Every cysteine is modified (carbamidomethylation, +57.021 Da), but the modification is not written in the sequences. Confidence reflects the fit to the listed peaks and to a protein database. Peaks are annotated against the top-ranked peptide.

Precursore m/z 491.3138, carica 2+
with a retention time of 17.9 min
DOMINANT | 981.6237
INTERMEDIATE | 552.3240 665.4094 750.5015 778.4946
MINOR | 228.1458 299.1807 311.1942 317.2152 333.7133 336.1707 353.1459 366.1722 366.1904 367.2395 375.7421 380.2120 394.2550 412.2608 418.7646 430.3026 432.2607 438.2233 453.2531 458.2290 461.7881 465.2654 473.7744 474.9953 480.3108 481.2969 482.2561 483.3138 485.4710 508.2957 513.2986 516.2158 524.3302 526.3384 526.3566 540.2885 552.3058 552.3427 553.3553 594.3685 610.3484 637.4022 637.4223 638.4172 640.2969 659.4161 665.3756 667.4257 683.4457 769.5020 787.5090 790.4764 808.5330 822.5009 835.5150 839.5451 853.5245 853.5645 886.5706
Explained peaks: {"y3": 317.2152, "y4": 430.3026, "y7": 683.4457, "y8": 839.5451, "b3": 299.1807, "b5": 453.2531, "b6": 552.3240, "b7": 665.4094, "b8": 778.4946, "b9": 835.5150, "y7-NH3 2+": 333.7133, "a6": 524.3302, "a8": 750.5015, "precursor": 981.6237}
Peptide: AARPGVIIGK
Assignment confidence: confident
Mods: none | Chemical formula: C44H80N14O11 | Backbone bonds with an ion: 7 of 9 | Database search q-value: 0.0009 | Protein match: Small ribosomal subunit protein uS3 (rpsC, B8H4E0) | Residues: 70-79 | Organism: Caulobacter vibrioides | Observed mass: 980.613 Da | Cleavage: one end was not made by the enzyme

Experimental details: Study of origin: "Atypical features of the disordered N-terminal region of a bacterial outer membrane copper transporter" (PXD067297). Source species: Caulobacter vibrioides NA1000. Experimental condition: strain: NA1000; medium: PYE. The digestion used trypsin. The instrument used was timsTOF Pro.